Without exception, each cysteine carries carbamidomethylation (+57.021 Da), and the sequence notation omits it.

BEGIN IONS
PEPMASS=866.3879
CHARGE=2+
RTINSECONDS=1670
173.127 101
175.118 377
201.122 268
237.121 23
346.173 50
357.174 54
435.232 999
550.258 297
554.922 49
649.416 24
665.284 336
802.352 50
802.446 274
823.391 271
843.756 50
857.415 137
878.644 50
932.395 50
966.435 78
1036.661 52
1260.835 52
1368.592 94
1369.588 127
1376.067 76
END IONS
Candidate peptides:
* VTYGDETTTVDDPYR, probability 99%
Modifications: none; Chemical formula: C74H110N18O30; Error: -1.3 ppm; Bond coverage: 6 of 14; Observed mass: 1730.761 Da; Order taken from the database: V1-T2, G4-T7, T8-D11, P13-Y14
Peak labels: 173.127 = a2+, 175.118 = y1+, 201.122 = b2+, 346.173 = b3-H2O+, 435.232 = y3+, 550.258 = y4+, 966.435 = y8+, 1368.592 = y12+, 1369.588 = y12+ isotope

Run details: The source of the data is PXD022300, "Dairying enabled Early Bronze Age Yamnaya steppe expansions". Sample conditions: organism: Homo sapiens; material: dental calculus (ancient). The protease here was trypsin. The mass spectrometer was Q Exactive HF.